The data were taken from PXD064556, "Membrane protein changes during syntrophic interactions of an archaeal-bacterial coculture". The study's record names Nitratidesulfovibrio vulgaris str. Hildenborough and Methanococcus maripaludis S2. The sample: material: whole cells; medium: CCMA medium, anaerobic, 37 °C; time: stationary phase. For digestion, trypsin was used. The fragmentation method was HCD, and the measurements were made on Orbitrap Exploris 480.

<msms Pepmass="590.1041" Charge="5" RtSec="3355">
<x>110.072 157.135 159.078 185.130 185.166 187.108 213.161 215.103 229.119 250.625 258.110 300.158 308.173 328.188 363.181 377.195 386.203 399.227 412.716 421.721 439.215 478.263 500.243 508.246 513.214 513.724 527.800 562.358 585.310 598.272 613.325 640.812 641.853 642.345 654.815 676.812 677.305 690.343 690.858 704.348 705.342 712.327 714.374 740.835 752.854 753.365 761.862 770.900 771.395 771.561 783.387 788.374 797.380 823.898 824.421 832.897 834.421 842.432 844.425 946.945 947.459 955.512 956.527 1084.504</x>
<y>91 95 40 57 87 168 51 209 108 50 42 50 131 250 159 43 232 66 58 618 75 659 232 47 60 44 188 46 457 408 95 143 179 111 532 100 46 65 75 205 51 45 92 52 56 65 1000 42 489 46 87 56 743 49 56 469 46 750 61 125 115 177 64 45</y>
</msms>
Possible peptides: {"IGHMGTQAHFDLVDAALDVIAGTLHGMR": 0.99}
Molecular formula: C128H204N38O38S2
Calculated monoisotopic mass: 2945.4640 Da
Precursor mass error: +6.8 ppm
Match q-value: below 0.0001
Protein match: Aminotransferase, class V (DVU_0767, Q72E12)
Location: 341-368
Taxon: Nitratidesulfovibrio vulgaris
Neutral mass: 2945.484 Da
Stretches of unproven order: I1-H3, G5-D11, G26-R28
Fragment annotation: 110.072 -> imm. H, 157.135 -> internal AL-CO, 159.078 -> internal GT, 185.130 -> internal AL, 185.166 -> internal LV-CO, 187.108 -> internal VD-CO, 213.161 -> internal LV, 215.103 -> internal VD, 229.119 -> internal DL, 250.625 -> y4++, 258.110 -> internal DAA, 300.158 -> internal ALD, 308.173 -> b3, 328.188 -> internal DLV, 363.181 -> y3, 377.195 -> y7-H2O++, 386.203 -> y7++, 399.227 -> internal LVDA, 412.716 -> y8-H2O++, 421.721 -> y8++, 439.215 -> b4, 478.263 -> y9++, 500.243 -> y4, 508.246 -> b14+++, 527.800 -> y10++, 585.310 -> y11++, 598.272 -> b11++, 613.325 -> y5, 641.853 -> y12++, 654.815 -> b12++, 704.348 -> b13++, 714.374 -> y6, 752.854 -> b14-H2O++, 761.862 -> b14++, 771.395 -> y7, 788.374 -> b15-H2O++, 797.380 -> b15++, 823.898 -> b16-H2O++, 824.421 -> y8-H2O, 832.897 -> b16++, 842.432 -> y8, 946.945 -> b18++, 955.512 -> y9